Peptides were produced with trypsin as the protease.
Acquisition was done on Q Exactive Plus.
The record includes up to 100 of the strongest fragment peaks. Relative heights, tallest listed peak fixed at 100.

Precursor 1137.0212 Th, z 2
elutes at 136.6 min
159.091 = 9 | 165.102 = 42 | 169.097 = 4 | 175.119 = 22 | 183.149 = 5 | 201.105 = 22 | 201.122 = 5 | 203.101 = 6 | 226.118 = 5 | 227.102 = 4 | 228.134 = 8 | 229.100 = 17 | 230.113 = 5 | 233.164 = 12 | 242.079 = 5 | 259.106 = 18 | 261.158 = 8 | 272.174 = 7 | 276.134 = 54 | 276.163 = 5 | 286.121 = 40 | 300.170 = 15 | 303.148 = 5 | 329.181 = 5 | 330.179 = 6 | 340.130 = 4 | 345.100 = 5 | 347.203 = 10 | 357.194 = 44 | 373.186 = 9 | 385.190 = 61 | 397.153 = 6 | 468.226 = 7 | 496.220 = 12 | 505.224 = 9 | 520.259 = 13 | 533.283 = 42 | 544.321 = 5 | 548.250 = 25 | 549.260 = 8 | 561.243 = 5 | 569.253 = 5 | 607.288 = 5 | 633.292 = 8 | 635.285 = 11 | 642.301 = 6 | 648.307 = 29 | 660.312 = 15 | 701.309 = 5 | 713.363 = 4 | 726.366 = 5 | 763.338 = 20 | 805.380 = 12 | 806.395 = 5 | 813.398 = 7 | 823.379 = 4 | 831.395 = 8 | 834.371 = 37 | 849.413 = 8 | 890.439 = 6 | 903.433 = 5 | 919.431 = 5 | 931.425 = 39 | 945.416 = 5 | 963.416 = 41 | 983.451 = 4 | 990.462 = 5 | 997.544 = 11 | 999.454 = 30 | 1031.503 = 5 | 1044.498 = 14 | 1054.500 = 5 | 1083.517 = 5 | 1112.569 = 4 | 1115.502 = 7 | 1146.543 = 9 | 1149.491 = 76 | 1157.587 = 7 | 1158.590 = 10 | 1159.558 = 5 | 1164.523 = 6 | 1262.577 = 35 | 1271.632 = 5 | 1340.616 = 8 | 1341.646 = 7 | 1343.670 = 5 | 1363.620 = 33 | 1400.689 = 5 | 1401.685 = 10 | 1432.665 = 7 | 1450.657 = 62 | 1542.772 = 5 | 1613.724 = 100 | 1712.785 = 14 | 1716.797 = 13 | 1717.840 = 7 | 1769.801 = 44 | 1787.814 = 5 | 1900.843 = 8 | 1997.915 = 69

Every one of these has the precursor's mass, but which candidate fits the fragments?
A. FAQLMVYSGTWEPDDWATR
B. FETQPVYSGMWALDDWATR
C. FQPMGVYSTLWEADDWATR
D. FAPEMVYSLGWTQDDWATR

The peptide is FQPMGVYSTLWEADDWATR (C).

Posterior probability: 99%
Ions assigned: 175.119 y1+ +R | 276.163 y2+ +T | 347.203 y3+ +A | 533.283 y4+ +W | 648.307 y5+ +D | 763.338 y6+ +D | 834.371 y7+ +A | 963.416 y8+ +E | 1149.491 y9+ +W | 1262.577 y10+ +L | 1363.620 y11+ +T | 1450.657 y12+ +S | 1613.724 y13+ +Y | 1712.785 y14+ +V | 1769.801 y15+ +G | 1900.843 y16+ +M | 1997.915 y17+ +P | 999.454 y17++ | 276.134 b2+ +FQ | 373.186 b3+ +P | 561.243 b5+ +MG | 660.312 b6+ +V | 823.379 b7+ +Y | 330.179 y3-NH3+ | 259.106 b2-NH3+ | 642.301 b6-H2O+ | 201.105 int PM-CO | 226.118 int QP | 229.100 int PM | 286.121 int PMG | 385.190 int PMGV | 548.250 int PMGVY | 635.285 int PMGVYS | 159.091 W immonium
Likely co-fragmented peptide: IWVSAGEEGWLLPADAESWR (2+), giving 300.170 b2+ | 931.425 y8+ | 1157.587 y10+ | 1343.670 y11+ | 1400.689 y12+